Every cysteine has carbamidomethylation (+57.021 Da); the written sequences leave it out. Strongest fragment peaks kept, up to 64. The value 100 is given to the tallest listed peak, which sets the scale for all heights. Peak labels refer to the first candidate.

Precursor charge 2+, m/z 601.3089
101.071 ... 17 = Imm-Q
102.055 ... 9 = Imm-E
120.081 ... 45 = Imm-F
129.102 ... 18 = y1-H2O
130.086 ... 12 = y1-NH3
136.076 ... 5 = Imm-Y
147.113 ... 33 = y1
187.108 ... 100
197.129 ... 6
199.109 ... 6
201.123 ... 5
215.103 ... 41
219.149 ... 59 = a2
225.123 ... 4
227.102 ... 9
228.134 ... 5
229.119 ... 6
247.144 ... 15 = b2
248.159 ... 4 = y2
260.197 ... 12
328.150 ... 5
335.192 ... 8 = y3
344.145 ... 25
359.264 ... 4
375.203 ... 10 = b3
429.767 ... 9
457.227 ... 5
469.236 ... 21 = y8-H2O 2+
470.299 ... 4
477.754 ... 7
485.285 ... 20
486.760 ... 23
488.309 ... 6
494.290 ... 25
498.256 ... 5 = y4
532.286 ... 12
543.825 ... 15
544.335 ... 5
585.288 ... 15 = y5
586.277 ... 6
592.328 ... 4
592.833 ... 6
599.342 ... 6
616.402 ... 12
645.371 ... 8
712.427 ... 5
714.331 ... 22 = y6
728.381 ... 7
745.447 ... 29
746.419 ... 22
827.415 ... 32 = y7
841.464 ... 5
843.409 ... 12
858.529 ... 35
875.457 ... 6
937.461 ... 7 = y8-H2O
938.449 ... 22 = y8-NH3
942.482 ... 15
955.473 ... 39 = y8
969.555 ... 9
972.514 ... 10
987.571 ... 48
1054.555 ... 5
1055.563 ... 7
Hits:
1. FVQLESYSTK: 99%
Error: +0.5 ppm
Precursor neutral mass: 1200.603 Da
Residues whose order the peaks leave open: F1-V2
Likely also present: DVELEKEVLK, 2+, precursor 601.34. Ions: 215.103 -> b2, 260.197 -> y2, 344.145 -> b3, 359.264 -> y3, 457.227 -> b4, 488.309 -> y4, 616.402 -> y5, 745.447 -> y6, 843.409 -> b7, 858.529 -> y7, 942.482 -> b8, 987.571 -> y8, 1055.563 -> b9

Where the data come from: The digestion used trypsin. Instrument: Orbitrap Exploris 480, HCD.